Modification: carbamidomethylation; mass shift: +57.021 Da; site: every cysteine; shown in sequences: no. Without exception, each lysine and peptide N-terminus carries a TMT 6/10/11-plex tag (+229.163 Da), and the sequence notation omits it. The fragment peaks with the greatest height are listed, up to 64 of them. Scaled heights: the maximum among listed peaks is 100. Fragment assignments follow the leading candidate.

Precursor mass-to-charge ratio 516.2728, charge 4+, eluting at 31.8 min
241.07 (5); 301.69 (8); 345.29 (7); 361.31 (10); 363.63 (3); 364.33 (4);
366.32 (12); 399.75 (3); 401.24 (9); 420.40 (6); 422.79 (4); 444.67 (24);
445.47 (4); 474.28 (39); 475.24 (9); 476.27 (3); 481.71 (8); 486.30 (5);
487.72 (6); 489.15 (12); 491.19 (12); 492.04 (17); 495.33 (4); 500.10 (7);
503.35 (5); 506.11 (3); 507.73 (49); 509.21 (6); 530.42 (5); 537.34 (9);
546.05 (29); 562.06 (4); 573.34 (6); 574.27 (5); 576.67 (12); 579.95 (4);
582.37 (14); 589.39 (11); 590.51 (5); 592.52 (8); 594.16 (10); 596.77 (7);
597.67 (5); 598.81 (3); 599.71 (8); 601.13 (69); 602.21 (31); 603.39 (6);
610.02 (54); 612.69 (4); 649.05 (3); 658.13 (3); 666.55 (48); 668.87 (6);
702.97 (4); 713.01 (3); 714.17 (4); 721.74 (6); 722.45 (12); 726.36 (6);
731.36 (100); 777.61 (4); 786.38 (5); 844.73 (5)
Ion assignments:
345.29,y3
361.31,b1
366.32,b4++
420.40,y7++
444.67,y11+++
474.28,y4 or b2
489.15,y8++
492.04,b10+++
546.05,y9++
589.39,y5
590.51,y5 isotope
610.02,y10++
666.55,y11++
668.87,b9++
726.36,y6
731.36,b4 or y12++
Proposed peptides:
#1 MIQELQNHIHDEGLR 99%
PTMs: only the fixed ones
Formula: C85[13C]4H145N26[15N]O27S
Precursor mass error: -0.4 ppm
Bond coverage: 9 of 14
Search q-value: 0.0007
Source protein: Cullin-2 (CUL2, Q13617)
Organism: Homo sapiens
Peptide ends: one end was not made by the enzyme
Stretches of unproven order: I2-E4, D11-E12, G13-R15

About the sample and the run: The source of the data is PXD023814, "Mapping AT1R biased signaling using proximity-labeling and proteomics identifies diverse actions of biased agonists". Sample organism: Homo sapiens. Sample conditions: material: cells (streptavidin-enriched proximity-labeled proteins); genotype: doxycycline-inducible AT1R-APEX overexpression; extract: biotin-streptavidin enrichment; method: TMT multiplexed labeling, Orbitrap. Enzyme: trypsin. Tandem mass spectra were obtained by CID. Expect fragment mass errors of up to 0.5 m/z.